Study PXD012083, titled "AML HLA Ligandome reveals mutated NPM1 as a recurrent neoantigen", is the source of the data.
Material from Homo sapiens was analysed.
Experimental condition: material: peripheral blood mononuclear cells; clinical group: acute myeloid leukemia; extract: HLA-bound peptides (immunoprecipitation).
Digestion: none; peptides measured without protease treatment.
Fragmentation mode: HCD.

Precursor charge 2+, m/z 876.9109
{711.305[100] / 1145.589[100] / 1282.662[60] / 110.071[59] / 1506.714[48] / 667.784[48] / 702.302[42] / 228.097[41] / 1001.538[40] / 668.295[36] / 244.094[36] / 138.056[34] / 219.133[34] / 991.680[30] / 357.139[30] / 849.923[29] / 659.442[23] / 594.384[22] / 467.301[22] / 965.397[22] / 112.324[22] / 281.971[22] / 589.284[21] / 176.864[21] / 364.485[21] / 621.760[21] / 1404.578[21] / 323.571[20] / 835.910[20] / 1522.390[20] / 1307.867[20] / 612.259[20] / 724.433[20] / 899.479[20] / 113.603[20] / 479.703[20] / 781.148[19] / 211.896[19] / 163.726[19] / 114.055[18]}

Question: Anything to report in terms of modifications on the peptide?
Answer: Yes, record acetylation on the N-terminus.

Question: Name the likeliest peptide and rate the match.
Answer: [+42.0106]-ANENHGSPREEASLLS - confident

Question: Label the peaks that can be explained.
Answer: 711.305: b13++, 1145.589: y11, 1282.662: y12, 110.071: imm H, 667.784: b12++, 702.302: b13-H2O++, 228.097: b2, 1001.538: y9, 244.094: int(NE), 219.133: y2, 357.139: b3, 1404.578: b13-NH3, 114.055: b1

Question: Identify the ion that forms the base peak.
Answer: What appears at m/z 711.305 is b13++, namely the first 13 residues (ANENHGSPREEAS), charge 2+.